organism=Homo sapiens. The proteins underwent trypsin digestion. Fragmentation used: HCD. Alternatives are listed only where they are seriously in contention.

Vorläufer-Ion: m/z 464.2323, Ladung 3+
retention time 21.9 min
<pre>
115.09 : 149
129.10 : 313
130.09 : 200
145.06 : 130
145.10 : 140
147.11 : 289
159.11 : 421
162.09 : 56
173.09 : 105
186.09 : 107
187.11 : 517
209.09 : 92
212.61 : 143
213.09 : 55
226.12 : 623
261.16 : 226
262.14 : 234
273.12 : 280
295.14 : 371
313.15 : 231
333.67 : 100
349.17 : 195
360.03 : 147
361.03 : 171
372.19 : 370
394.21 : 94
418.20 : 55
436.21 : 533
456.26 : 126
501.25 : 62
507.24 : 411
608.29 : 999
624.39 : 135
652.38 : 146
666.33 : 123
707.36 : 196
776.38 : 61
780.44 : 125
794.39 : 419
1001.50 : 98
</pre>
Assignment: VSGQPQSVTASSDK
How sure: very strong
Alternative assignments: none close
Mods: none; Chemical formula: C56H95N17O24; Theoretical neutral mass: 1389.6736 Da; Bond coverage: 10 of 13; Protein match: ADP-ribosylation factor GTPase-activating protein 1 (ARFGAP1, Q8N6T3); Location: 149-162; Precursor neutral mass: 1389.675 Da
Annotated peaks: 129.10 y_1-H2O; 130.09 y_1-NH3; 145.06 SG internal; 145.10 TA-CO internal; 147.11 y_1; 159.11 a_2; 173.09 TA internal; 186.09 GQ internal; 187.11 b_2; 226.12 b_3-H2O; 262.14 y_2; 273.12 SGQ internal; 295.14 PQS-H2O internal; 313.15 PQS internal; 349.17 y_3; 372.19 b_4; 418.20 y_4-H2O; 436.21 y_4; 501.25 y_10-H2O²⁺; 507.24 y_5; 608.29 y_6; 666.33 b_7-H2O; 707.36 y_7; 776.38 y_8-H2O; 794.39 y_8; 1001.50 y_10-H2O